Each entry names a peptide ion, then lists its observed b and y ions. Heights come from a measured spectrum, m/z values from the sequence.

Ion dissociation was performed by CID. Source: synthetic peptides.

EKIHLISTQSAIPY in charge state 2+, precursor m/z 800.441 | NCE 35
258.14 1 b2
279.13 36 y2
371.23 1 b3
392.22 2 y3
411.25 1 b7++
463.26 1 y4
508.29 2 b4
525.80 1 b9++
550.29 1 y5
569.32 1 b10++
604.84 8 b11++
615.33 1 y11++
621.37 3 b5
661.38 37 b12++
678.35 1 y6
709.90 8 b13++
734.46 10 b6
779.39 1 y7
821.49 1 b7
866.43 2 y8
922.54 1 b8
979.51 1 y9
1050.59 2 b9
1092.59 1 y10
1137.63 1 b10
1208.66 5 b11
1229.65 1 y11
1321.75 100 b12
1342.74 1 y12
1418.80 1 b13

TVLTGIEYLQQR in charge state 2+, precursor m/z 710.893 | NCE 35
201.12 1 b2
303.18 15 y2
314.21 7 b3
415.26 11 b4
431.24 60 y3
472.28 6 b5
544.32 31 y4
554.29 8 y9++
585.36 25 b6
610.84 100 y10++
660.37 1 y11++
707.38 10 y5
714.40 1 b7
836.43 77 y6
877.47 19 b8
949.51 16 y7
990.55 35 b9
1006.53 43 y8
1107.58 35 y9
1118.61 18 b10
1220.66 14 y10
1246.67 9 b11

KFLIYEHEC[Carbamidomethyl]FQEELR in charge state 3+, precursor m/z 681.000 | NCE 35
195.13 1 b3++
209.13 1 y3++
251.67 1 b4++
276.17 2 b2
288.20 7 y2
337.68 1 y5++
389.25 1 b3
411.21 1 y6++
417.25 3 y3
466.26 3 b7++
491.23 1 y7++
502.34 2 b4
530.78 5 b8++
546.29 5 y4
555.75 1 y8++
610.79 4 b9++
624.28 10 y9++
665.40 1 b5
674.35 3 y5
684.33 1 b10++
688.80 1 y10++
748.36 3 b11++
770.33 19 y11++
794.44 2 b6
812.88 3 b12++
821.42 8 y6
826.87 22 y12++
877.40 14 b13++
883.41 56 y13++
931.50 4 b7
933.94 2 b14++
956.95 100 y14++
981.45 9 y7
1060.55 1 b8
1110.49 6 y8
1220.58 1 b9
1247.55 2 y9
1367.65 1 b10
1376.59 1 y10
1495.70 1 b11
1539.65 1 y11
1652.74 1 y12

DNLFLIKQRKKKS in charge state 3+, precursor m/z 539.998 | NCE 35
230.08 35 b2
234.14 4 y2
323.72 1 y5++
343.16 12 b3
362.24 2 y3
387.75 5 y6++
422.75 1 b7++
451.80 8 y7++
486.78 4 b8++
490.23 11 b4
490.33 11 y4
508.34 27 y8++
564.83 34 b9++
564.88 34 y9++
603.31 3 b5
628.88 9 b10++
638.42 100 y10++
646.44 2 y5
692.92 22 b11++
694.96 100 y11++
716.40 1 b6
751.98 3 y12++
756.97 28 b12++
774.49 2 y6
844.49 1 b7
902.59 1 y7
972.55 1 b8
1015.67 1 y8

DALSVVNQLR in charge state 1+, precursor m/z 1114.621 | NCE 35
387.19 1 b4
416.26 1 y3
486.26 1 b5
530.30 1 y4
585.32 1 b6
629.37 1 y5
699.37 1 b7
728.44 2 y6
815.47 2 y7
827.43 2 b8
928.56 2 y8
940.51 1 b9
999.59 100 y9

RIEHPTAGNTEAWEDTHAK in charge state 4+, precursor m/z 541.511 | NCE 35
179.44 1 b4+++
191.10 2 y5+++
200.12 1 b3++
211.79 1 b5+++
218.15 2 y2
228.63 2 y4++
234.11 1 y6+++
245.47 1 b6+++
268.65 2 b4++
269.15 1 b7+++
270.19 1 b2
286.15 3 y5++
288.16 1 b8+++
296.14 1 y7+++
317.18 1 b5++
326.17 1 b9+++
350.67 6 y6++
355.21 4 y3
359.85 1 b10+++
367.70 4 b6++
396.52 2 y10+++
399.24 7 b3
402.87 3 b11+++
403.22 3 b7++
426.55 6 b12+++
431.73 6 b8++
443.71 37 y7++
453.54 2 y12+++
456.26 10 y4
477.22 7 y13+++
479.22 57 y8++
488.57 38 b13+++
488.75 38 b9++
536.29 45 b4
569.93 1 b15+++
571.28 31 y5
588.94 3 y16+++
594.27 3 y10++
603.61 52 b16+++
603.80 52 b11++
633.35 1 b5
639.32 100 b12++
649.30 10 b17+++
651.29 4 y11++
672.98 23 b18+++
700.33 52 y6
715.32 17 y13++
732.35 18 b13++
734.39 5 b6
765.84 7 y14++
796.88 1 b14++
805.43 3 b7
814.37 5 y15++
854.39 4 b15++
862.45 1 b8
886.41 30 y7
904.91 2 b16++
947.42 1 y17++
957.44 15 y8
976.50 1 b9
1077.54 1 b10
1086.49 1 y9
1187.53 1 y10
1277.62 1 b12

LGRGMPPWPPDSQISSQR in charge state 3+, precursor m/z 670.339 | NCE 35
239.12 1 y4++
258.14 1 b5++
303.18 1 y2
306.67 1 b6++
327.21 1 b3
355.19 4 b7++
384.24 1 b4
390.21 1 y3
403.21 1 y7++
448.23 9 b8++
477.24 3 y4
496.76 16 b9++
509.25 2 y9++
515.28 5 b5
545.29 2 b10++
557.78 100 y10++
590.33 4 y5
602.80 4 b11++
612.33 5 b6
646.32 3 b12++
650.82 4 y11++
699.34 1 y12++
709.38 2 b7
710.35 2 b13++
718.38 1 y6
747.87 11 y13++
766.89 3 b14++
805.42 2 y7
810.40 2 b15++
813.39 1 y14++
841.90 1 y15++
853.92 3 b16++
895.46 37 b8
917.95 2 b17++
920.44 1 y8
948.46 1 y17++
992.51 1 b9
1017.50 8 y9
1089.57 1 b10
1114.55 8 y10
1204.59 1 b11
1300.63 1 y11
1619.80 1 b15

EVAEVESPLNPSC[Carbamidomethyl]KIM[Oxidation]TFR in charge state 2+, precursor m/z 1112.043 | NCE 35
322.19 1 y2
423.24 5 y3
429.20 6 b4
528.27 6 b5
570.27 6 y4
578.29 3 y9++
635.31 2 y10++
657.31 5 b6
683.35 7 y5
740.38 9 y12++
744.34 11 b7
783.89 31 y13++
811.45 4 y6
827.41 1 b15++
841.39 2 b8
848.41 11 y14++
897.95 25 y15++
900.93 1 b16++
951.45 2 b17++
954.48 5 b9
962.47 6 y16++
971.48 6 y7
997.99 20 y17++
1047.52 24 y18++
1058.51 9 y8
1068.52 18 b10
1155.56 100 y9
1165.57 1 b11
1252.61 4 b12
1269.61 27 y10
1382.69 4 y11
1412.64 3 b13
1479.74 72 y12
1540.73 2 b14
1566.78 34 y13
1653.82 12 b15
1695.82 21 y14
1794.89 3 y15
1800.85 3 b16
1901.90 1 b17
1923.93 2 y16
1994.97 1 y17

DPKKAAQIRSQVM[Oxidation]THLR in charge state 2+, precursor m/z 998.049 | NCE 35
288.20 1 y2
341.18 1 b3
425.26 1 y3
469.28 1 b4
494.26 1 y8++
526.31 1 y4
540.31 1 b5
572.31 1 y9++
611.35 1 b6
661.88 1 b12++
673.35 1 y5
692.88 1 y11++
728.40 1 y12++
735.40 1 b13++
739.41 1 b7
763.91 1 y13++
772.41 1 y6
827.96 1 y14++
852.49 1 b8
854.45 1 b15++
892.01 2 y15++
900.47 2 y7
910.99 1 b16++
940.54 100 y16++
987.50 1 y8
1008.59 1 b9
1095.63 1 b10
1143.61 1 y9
1223.69 1 b11
1256.69 1 y10
1322.75 1 b12
1384.75 1 y11
1455.78 1 y12
1469.79 1 b13
1526.82 1 y13
1570.84 1 b14
1707.90 1 b15
1820.98 1 b16

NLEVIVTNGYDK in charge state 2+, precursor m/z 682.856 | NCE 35
228.13 18 b2
262.14 6 y2
349.16 1 y6++
357.18 27 b3
398.70 1 y7++
425.20 5 y3
455.24 2 y8++
456.25 40 b4
482.22 12 y4
569.29 44 y10++
569.33 44 b5
596.27 30 y5
625.83 5 y11++
668.40 32 b6
697.32 49 y6
769.45 28 b7
796.38 72 y7
883.49 5 b8
909.47 100 y8
940.51 5 b9
1008.54 52 y9
1103.57 8 b10
1137.58 47 y10
1218.60 8 b11
1250.66 1 y11

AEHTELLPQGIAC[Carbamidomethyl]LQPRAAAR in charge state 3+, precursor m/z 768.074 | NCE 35
246.16 1 y2
317.19 1 y3
321.20 1 y6++
338.15 5 b3
341.16 1 b6++
385.23 1 y7++
388.23 1 y4
439.19 3 b4
441.77 1 y8++
446.23 1 b8++
510.26 1 b9++
521.78 1 y9++
544.33 1 y5
557.30 2 y10++
568.24 8 b5
595.31 1 b11++
630.83 1 b12++
641.38 1 y6
642.35 3 y12++
681.32 15 b6
706.38 3 y13++
754.91 100 y14++
769.44 1 y7
794.40 23 b7
811.45 46 y15++
831.42 1 b15++
867.99 40 y16++
882.53 1 y8
891.46 1 b8
932.51 34 y17++
983.04 45 y18++
1019.52 1 b9
1051.57 21 y19++
1076.54 1 b10
1113.59 1 y10
1189.62 1 b11
1260.66 1 b12
1283.70 1 y12
1661.83 1 b15

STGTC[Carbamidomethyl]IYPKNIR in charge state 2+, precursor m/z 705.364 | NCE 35
246.11 3 b3
288.20 3 y2
347.16 3 b4
402.25 4 y3
452.27 1 y7++
507.19 4 b5
530.34 32 y4
532.29 17 y8++
561.77 2 b10++
582.81 13 y9++
611.32 46 y10++
618.31 7 b11++
620.27 9 b6
627.39 100 y5
661.85 13 y11++
783.33 3 b7
790.46 83 y6
880.39 9 b8
903.54 22 y7
1008.48 3 b9
1063.57 15 y8
1122.52 6 b10
1164.62 1 y9
1221.64 3 y10
1235.61 9 b11

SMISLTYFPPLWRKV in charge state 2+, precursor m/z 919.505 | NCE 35
332.16 1 b3
402.28 3 y3
419.20 2 b4
448.28 1 y7++
521.81 2 y8++
532.28 2 b5
588.36 7 y4
633.33 2 b6
653.87 2 y10++
701.45 3 y5
710.41 4 y11++
753.93 15 y12++
796.39 6 b7
796.92 1 b13++
798.50 11 y6
810.47 15 y13++
860.97 7 b14++
895.55 100 y7
943.46 5 b8
1040.51 1 b9
1042.62 42 y8
1137.56 1 b10
1205.68 26 y9
1250.65 1 b11
1306.73 22 y10
1419.81 4 y11
1436.73 1 b12
1506.85 4 y12
1592.83 2 b13